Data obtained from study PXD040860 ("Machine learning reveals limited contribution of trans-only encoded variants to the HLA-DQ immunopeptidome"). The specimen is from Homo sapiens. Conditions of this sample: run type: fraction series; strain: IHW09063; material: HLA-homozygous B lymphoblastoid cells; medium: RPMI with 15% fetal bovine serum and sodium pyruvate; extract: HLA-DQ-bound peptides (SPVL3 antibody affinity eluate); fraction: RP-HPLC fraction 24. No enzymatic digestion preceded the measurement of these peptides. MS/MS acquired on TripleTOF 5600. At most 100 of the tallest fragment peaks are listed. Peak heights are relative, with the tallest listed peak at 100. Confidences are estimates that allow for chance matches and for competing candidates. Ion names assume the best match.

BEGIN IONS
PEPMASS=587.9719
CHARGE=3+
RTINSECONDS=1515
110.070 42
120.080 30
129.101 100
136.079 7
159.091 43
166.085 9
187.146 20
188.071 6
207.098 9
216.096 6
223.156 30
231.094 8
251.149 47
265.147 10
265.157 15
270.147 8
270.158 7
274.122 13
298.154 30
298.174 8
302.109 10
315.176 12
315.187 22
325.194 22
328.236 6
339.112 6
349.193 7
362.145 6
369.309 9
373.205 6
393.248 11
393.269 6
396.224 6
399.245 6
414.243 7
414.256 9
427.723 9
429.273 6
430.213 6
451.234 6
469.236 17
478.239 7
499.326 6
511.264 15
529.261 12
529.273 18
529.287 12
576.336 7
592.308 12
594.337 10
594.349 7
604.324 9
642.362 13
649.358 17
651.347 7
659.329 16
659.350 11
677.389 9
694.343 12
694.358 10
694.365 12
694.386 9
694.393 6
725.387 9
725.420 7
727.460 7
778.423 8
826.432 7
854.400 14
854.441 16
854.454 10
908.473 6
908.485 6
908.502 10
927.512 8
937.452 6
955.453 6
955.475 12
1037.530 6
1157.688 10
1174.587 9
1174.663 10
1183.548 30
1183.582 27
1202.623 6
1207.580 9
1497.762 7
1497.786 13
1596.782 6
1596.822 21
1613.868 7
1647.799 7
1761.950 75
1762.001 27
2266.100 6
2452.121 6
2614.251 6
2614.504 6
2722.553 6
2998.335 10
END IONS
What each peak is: 251.149 is b2, 159.091 is W immonium, 110.070 is H immonium, 223.156 is a2, 120.080 is F immonium, 1183.582 is b10, 1596.822 is b13, 529.273 is int DWKV, 469.236 is b8-18^2, 265.157 is y2, 854.400 is b7, 955.475 is b8, 592.308 is b10^2, 393.248 is y3, 694.358 is y5, 594.337 is b5, 725.387 is b6, 166.085 is y1, 427.723 is b7^2, 414.256 is int WKV, 576.336 is b5-18, 826.432 is a7, 1497.762 is b12, 478.239 is b8^2, 937.452 is b8-18, 908.485 is y7, 430.213 is int DWK, 362.145 is int TME, 1037.530 is y8
Hits:
#1 HLKNTMETIDWKVF (confidence 0.99)
PTMs: none; Chemical formula: C81H124N20O22S; Monoisotopic mass: 1760.8920 Da; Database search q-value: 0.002; Protein: HLA class II histocompatibility antigen gamma chain (CD74, P04233); Protein positions: 168-181; Organism: Homo sapiens; Neutral mass: 1760.894 Da